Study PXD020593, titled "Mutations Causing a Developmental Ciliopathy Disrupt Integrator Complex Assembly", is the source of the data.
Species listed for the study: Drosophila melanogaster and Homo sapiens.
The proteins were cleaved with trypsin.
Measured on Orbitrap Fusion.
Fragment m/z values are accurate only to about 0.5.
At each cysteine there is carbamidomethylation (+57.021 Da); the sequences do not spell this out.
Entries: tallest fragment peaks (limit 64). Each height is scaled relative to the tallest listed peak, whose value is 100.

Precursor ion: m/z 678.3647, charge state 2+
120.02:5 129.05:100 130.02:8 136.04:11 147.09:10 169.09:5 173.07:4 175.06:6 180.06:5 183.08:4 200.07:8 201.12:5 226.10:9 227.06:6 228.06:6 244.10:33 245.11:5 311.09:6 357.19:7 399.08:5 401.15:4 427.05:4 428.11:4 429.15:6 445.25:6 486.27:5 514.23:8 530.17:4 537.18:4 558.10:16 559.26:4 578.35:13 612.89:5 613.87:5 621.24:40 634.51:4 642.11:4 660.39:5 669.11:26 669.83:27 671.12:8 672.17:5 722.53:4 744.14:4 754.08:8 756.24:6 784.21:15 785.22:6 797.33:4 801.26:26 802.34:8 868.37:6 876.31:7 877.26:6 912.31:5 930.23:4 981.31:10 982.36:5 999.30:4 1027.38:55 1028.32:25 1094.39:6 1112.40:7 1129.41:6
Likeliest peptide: EAKPEPAFELPK - confident, 99%
Calculated monoisotopic mass: 1354.7133 Da
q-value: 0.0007
Organism: Drosophila melanogaster
Measured neutral mass: 1354.715 Da
Annotated peaks: 129.05 -> y1-H2O, 1027.38 -> y9, 244.10 -> y2, 669.11 -> parent-H2O++, 801.26 -> y7, 1028.32 -> y9 M+1, 784.21 -> y7-NH3, 578.35 -> y10++, 147.09 -> y1, 981.31 -> b9-H2O, 226.10 -> y2-H2O, 802.34 -> y7 M+1, 514.23 -> y9++, 357.19 -> y3, 1112.40 -> b10, 785.22 -> y7-NH3 M+1, 311.09 -> b3-H2O, 1094.39 -> b10-H2O, 613.87 -> y11++, 120.02 -> Imm-F, 912.31 -> y8-H2O, 486.27 -> y4, 183.08 -> b2-H2O, 999.30 -> b9, 173.07 -> a2, 537.18 -> b5-H2O, 401.15 -> y7++